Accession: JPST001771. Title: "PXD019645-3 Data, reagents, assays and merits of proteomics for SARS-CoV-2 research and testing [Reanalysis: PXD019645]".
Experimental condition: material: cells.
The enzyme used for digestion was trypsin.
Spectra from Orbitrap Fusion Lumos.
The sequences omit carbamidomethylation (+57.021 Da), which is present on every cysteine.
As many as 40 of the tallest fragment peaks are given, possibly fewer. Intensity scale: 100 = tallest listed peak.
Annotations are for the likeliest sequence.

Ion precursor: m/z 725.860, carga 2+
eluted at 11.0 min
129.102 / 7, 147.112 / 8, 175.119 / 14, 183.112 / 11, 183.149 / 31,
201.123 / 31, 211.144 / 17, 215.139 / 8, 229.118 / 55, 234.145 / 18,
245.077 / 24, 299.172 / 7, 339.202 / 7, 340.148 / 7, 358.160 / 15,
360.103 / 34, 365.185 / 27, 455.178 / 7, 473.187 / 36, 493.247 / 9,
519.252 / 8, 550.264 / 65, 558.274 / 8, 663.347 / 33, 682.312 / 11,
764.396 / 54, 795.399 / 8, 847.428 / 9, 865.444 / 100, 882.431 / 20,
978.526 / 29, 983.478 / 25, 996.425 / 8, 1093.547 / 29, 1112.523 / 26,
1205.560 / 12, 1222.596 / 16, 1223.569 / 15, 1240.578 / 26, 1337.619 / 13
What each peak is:
y1-H2O: 129.102
y1: 147.112
a2: 201.123
LT internal: 215.139
b2: 229.118
y2: 234.145
DE internal: 245.077
LGQ internal: 299.172
b3-H2O: 340.148
b3: 358.160
DED internal: 360.103
y3: 365.185
b4-H2O: 455.178
b4: 473.187
y4: 493.247
y5: 550.264
y6: 663.347
y7: 764.396
y8-H2O: 847.428
y8: 865.444
y9: 978.526
y10: 1093.547
y11-NH3: 1205.560
y11: 1222.596
y12: 1337.619
Assignment: LDEDLTTLGQMSK, very strong, 99%
PTMs: none | Elemental formula: C60H103N15O24S | Matched intensity: 73% | Bonds covered: 12 of 12 | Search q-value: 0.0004 | Neutral mass: 1449.705 Da